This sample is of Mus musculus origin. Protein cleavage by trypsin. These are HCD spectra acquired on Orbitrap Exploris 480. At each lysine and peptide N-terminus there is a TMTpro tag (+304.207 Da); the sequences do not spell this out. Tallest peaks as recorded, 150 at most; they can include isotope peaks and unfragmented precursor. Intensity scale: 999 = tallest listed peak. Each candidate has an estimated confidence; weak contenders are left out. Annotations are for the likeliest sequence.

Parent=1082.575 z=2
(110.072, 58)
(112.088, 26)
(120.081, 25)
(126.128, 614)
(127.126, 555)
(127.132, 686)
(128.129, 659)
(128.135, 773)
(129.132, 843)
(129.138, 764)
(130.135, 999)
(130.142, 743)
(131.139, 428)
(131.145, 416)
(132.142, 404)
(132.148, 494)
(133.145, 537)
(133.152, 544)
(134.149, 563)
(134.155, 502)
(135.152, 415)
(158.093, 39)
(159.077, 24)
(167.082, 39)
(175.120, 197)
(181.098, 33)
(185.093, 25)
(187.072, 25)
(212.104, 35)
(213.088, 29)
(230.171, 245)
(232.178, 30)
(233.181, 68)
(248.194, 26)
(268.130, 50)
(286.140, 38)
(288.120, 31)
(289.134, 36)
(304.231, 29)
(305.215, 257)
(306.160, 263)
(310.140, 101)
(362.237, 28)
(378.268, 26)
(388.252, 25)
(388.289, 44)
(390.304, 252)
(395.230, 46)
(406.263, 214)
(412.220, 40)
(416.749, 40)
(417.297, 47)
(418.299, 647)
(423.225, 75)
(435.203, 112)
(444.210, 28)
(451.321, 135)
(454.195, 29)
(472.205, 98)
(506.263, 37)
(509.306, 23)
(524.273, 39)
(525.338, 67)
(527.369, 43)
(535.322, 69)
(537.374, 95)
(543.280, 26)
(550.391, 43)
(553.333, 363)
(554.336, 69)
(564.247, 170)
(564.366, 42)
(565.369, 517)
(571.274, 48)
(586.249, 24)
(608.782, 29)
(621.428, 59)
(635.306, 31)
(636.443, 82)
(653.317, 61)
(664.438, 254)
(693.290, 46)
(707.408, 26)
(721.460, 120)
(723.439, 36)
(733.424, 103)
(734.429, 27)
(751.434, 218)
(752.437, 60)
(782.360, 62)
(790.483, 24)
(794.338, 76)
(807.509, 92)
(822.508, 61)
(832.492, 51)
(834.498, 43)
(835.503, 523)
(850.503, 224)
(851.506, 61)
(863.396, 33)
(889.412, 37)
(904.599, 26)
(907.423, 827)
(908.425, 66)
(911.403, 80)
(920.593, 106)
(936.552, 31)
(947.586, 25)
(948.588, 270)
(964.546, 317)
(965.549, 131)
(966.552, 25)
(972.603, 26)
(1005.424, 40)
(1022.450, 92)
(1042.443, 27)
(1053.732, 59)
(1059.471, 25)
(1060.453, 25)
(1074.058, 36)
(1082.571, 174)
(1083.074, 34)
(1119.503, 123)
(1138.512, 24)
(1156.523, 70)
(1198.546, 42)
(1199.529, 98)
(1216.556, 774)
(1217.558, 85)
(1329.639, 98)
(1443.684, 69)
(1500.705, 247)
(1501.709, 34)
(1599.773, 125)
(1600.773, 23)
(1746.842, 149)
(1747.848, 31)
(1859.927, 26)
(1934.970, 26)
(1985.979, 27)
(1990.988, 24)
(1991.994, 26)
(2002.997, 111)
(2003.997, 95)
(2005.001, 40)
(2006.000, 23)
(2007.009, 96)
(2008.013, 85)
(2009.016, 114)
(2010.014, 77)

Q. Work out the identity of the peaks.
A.
- y1, 175.120
- y2, 306.160
- y3, 435.203
- y4, 564.247
- y5, 693.290
- y6, 794.338
- y7, 907.423
- y8, 1022.450
- y9, 1119.503
- y10, 1216.556
- y10²⁺, 608.782
- y11, 1329.639
- y12, 1443.684
- y13, 1500.705
- y14, 1599.773
- y15, 1746.842
- b1, 418.299
- b2, 565.369
- b3, 664.438
- b4, 721.460
- b5, 835.503
- b6, 948.588
- y1-NH3, 158.093
- y2-NH3, 289.134
- y7-H2O, 889.412
- y8-NH3, 1005.424
- y10-H2O, 1198.546
- y10-NH3, 1199.529
- a1, 390.304
- a2, 537.374
- a3, 636.443
- a5, 807.509
- a6, 920.593
- parent-NH3²⁺, 1074.058
- parent²⁺, 1082.571
- internal PD-CO, 185.093
- internal PD, 213.088
- internal PPD, 310.140
- internal LPPD, 423.225
- internal PPDIT, 524.273
- internal PPDITE, 653.317
- immonium R-NH3, 112.088
- immonium F, 120.081
- cleaved tag, 305.215
- reporter, 126.128
- reporter, 127.126
- reporter, 127.132
- reporter, 128.129
- reporter, 128.135
- reporter, 129.132
- reporter, 129.138
- reporter, 130.135
- reporter, 130.142
- reporter, 131.139
- reporter, 131.145
- reporter, 132.142
- reporter, 132.148
- reporter, 133.145
- reporter, 133.152
- reporter, 134.149
- reporter, 134.155
- reporter, 135.152
- y7 iso1, 908.425
- parent²⁺ iso1, 1083.074
- y10 iso1, 1217.558
- y13 iso1, 1501.709
- y14 iso1, 1600.773
- y15 iso1, 1747.848

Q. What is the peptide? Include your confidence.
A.
* LFVGNLPPDITEEEMR	high, 99%

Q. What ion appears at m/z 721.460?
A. mz=721.460; ion=b4; description=the first 4 residues (LFVG), charge 1+

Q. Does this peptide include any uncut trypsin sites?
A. None.

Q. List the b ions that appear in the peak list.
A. b1, b2, b3, b4, b5 and b6.

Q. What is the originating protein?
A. Non-POU domain-containing octamer-binding protein (Nono, Q99K48), residues 78 to 93.